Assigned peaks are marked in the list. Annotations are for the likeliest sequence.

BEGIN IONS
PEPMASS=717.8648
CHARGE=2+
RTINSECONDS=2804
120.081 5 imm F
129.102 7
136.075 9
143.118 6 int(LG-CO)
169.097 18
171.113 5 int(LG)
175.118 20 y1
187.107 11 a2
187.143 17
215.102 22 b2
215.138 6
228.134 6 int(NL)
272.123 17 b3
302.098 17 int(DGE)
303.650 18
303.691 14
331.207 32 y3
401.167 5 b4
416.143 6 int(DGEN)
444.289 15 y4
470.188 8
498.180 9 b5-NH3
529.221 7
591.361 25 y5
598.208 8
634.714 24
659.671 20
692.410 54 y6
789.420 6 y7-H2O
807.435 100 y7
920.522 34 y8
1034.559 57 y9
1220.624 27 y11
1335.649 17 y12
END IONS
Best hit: VDGENLDTFLGVR
Confidence in the match: 99%
Close rivals: none
Calculated mass: 1433.7151 Da | Mass error: -0.0 ppm | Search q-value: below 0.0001

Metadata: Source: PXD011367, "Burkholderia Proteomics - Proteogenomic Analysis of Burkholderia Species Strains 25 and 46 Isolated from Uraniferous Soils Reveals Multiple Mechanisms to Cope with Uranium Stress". Source organism: Burkholderia sp. H5.7(2011). Digestion: trypsin. Mass spectrometer: Q Exactive.